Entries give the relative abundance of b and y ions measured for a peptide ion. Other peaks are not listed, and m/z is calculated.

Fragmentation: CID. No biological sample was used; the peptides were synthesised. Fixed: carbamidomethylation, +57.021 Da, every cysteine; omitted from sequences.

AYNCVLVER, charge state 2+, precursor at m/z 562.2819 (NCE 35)
175.119 (8) = y1;
235.108 (22) = b2;
304.162 (45) = y2;
349.151 (9) = b3;
388.210 (3) = y6^2;
403.230 (70) = y3;
445.232 (94) = y7^2;
509.181 (17) = b4;
516.314 (65) = y4;
526.763 (21) = y8^2;
608.250 (19) = b5;
615.382 (37) = y5;
721.334 (36) = b6;
775.413 (42) = y6;
820.402 (22) = b7;
889.456 (100) = y7;
949.445 (13) = b8;
1052.519 (1) = y8

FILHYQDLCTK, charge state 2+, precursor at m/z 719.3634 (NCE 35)
248.160 (5) = y2;
261.160 (7) = b2;
337.687 (1) = b5^2;
374.244 (3) = b3;
408.191 (10) = y3;
459.229 (1) = b7^2;
511.303 (21) = b4;
515.771 (1) = b8^2;
521.275 (62) = y4;
532.745 (75) = y8^2;
589.287 (100) = y9^2;
595.787 (1) = b9^2;
636.302 (15) = y5;
645.829 (7) = y10^2;
646.311 (8) = b10^2;
674.366 (19) = b5;
764.361 (31) = y6;
802.425 (8) = b6;
917.452 (55) = b7;
927.424 (99) = y7;
1030.536 (13) = b8;
1064.483 (49) = y8;
1177.567 (27) = y9;
1190.566 (11) = b9;
1290.651 (1) = y10;
1291.614 (8) = b10

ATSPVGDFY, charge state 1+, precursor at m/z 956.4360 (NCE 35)
329.150 (1) = y2;
357.177 (1) = b4;
444.177 (1) = y3;
456.245 (10) = b5;
501.198 (1) = y4;
513.267 (2) = b6;
600.266 (1) = y5;
628.294 (14) = b7;
697.319 (100) = y6;
775.362 (43) = b8;
784.351 (48) = y7;
885.399 (1) = y8

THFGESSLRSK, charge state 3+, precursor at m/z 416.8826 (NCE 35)
193.595 (10) = b3^2;
195.627 (100) = y3^2;
222.106 (39) = b4^2;
239.114 (7) = b2;
286.627 (7) = b5^2;
330.143 (14) = b6^2;
373.659 (11) = b7^2;
386.182 (63) = b3;
403.722 (19) = y7^2;
430.201 (1) = b8^2;
443.204 (12) = b4;
503.330 (57) = y4;
508.251 (19) = b9^2;
551.767 (63) = b10^2;
572.246 (74) = b5;
574.296 (53) = y10^2;
590.362 (43) = y5;
659.278 (16) = b6;
677.394 (40) = y6;
746.310 (5) = b7;
806.437 (6) = y7;
859.394 (1) = b8;
863.458 (6) = y8;
1010.527 (1) = y9

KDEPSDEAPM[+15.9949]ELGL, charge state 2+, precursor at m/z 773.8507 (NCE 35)
244.129 (1) = b2;
302.207 (2) = y3;
373.172 (5) = b3;
401.167 (1) = b7^2;
431.250 (1) = y4;
470.225 (1) = b4;
485.212 (1) = b9^2;
557.257 (3) = b5;
578.285 (1) = y5;
623.251 (23) = b11^2;
672.284 (10) = b6;
675.338 (57) = y6;
679.793 (100) = b12^2;
708.303 (48) = b13^2;
746.375 (26) = y7;
801.326 (25) = b7;
872.363 (63) = b8;
875.418 (4) = y8;
969.416 (1) = b9;
990.445 (2) = y9;
1077.477 (1) = y10;
1116.451 (4) = b10;
1174.530 (12) = y11;
1245.494 (9) = b11;
1303.572 (1) = y12;
1358.578 (2) = b12;
1415.599 (1) = b13;
1418.599 (1) = y13

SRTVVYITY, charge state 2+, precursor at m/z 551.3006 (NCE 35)
182.081 (21) = y1;
244.140 (1) = b2;
283.129 (77) = y2;
345.188 (1) = b3;
353.698 (1) = b6^2;
396.213 (21) = y3;
410.240 (8) = b7^2;
444.257 (4) = b4;
460.764 (85) = b8^2;
507.785 (1) = y8^2;
543.325 (39) = b5;
559.276 (9) = y4;
658.345 (6) = y5;
706.388 (28) = b6;
757.413 (1) = y6;
819.472 (100) = b7;
858.461 (1) = y7;
920.520 (56) = b8

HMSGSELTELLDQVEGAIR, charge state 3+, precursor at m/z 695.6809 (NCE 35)
207.084 (1) = b4^2;
269.107 (1) = b2;
288.203 (18) = y2;
315.121 (1) = b6^2;
356.139 (1) = b3;
359.240 (9) = y3;
371.663 (1) = b7^2;
386.719 (1) = y7^2;
413.160 (5) = b4;
416.262 (60) = y4;
422.187 (4) = b8^2;
444.233 (3) = y8^2;
486.708 (7) = b9^2;
500.775 (4) = y9^2;
543.250 (44) = b10^2;
545.304 (55) = y5;
557.317 (5) = y10^2;
599.792 (29) = b11^2;
629.235 (3) = b6;
644.373 (24) = y6;
657.306 (12) = b12^2;
672.362 (3) = y12^2;
721.335 (16) = b13^2;
742.319 (4) = b7;
770.869 (70) = b14^2;
772.431 (24) = y7;
793.425 (1) = y14^2;
835.391 (65) = b15^2;
843.367 (11) = b8;
863.901 (13) = b16^2;
887.458 (40) = y8;
899.420 (66) = b17^2;
908.968 (1) = y17^2;
955.962 (100) = b18^2;
972.409 (19) = b9;
974.488 (2) = y18^2;
1000.542 (8) = y9;
1085.493 (16) = b10;
1113.626 (2) = y10;
1198.577 (6) = b11;
1242.669 (1) = y11;
1313.604 (1) = b12;
1441.663 (1) = b13;
1540.731 (1) = b14

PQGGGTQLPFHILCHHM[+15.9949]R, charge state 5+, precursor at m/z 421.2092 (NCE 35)
175.119 (1) = y1;
199.429 (1) = y4^3;
226.119 (3) = b2;
230.110 (2) = y3^2;
252.772 (1) = y5^3;
283.140 (1) = b3;
290.467 (3) = y6^3;
298.640 (1) = y4^2;
322.154 (1) = y2;
328.162 (1) = y7^3;
340.162 (1) = b4;
373.848 (2) = y8^3;
378.655 (1) = y5^2;
397.183 (2) = b5;
422.871 (1) = y9^3;
435.197 (4) = y6^2;
455.222 (100) = y10^3;
459.213 (1) = y3;
491.739 (7) = y7^2;
498.231 (2) = b6;
535.603 (6) = y12^3;
548.609 (1) = b15^3;
560.269 (3) = y8^2;
560.780 (3) = b11^2;
569.285 (1) = y13^3;
588.292 (1) = y14^3;
594.295 (1) = b16^3;
596.272 (1) = y4;
607.300 (1) = y15^3;
617.322 (1) = b12^2;
626.289 (3) = b7;
626.307 (3) = y16^3;
633.803 (1) = y9^2;
643.307 (1) = b17^3;
668.993 (1) = y17^3;
673.864 (1) = b13^2;
682.329 (1) = y10^2;
739.373 (1) = b8;
756.303 (1) = y5;
853.424 (1) = y13^2;
869.387 (1) = y6;
983.495 (1) = b10

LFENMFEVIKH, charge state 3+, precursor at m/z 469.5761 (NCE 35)
156.077 (4) = y1;
199.132 (1) = y3^2;
248.666 (1) = y4^2;
261.160 (13) = b2;
284.172 (1) = y2;
313.187 (1) = y5^2;
386.721 (2) = y6^2;
390.202 (1) = b3;
397.256 (3) = y3;
452.241 (4) = y7^2;
496.324 (2) = y4;
504.245 (1) = b4;
509.263 (7) = y8^2;
573.784 (100) = y9^2;
625.367 (3) = y5;
626.326 (1) = b10^2;
635.286 (2) = b5;
647.318 (38) = y10^2;
772.435 (1) = y6;
782.354 (1) = b6;
903.476 (1) = y7;
911.397 (1) = b7;
1010.465 (1) = b8;
1017.519 (1) = y8;
1123.549 (1) = b9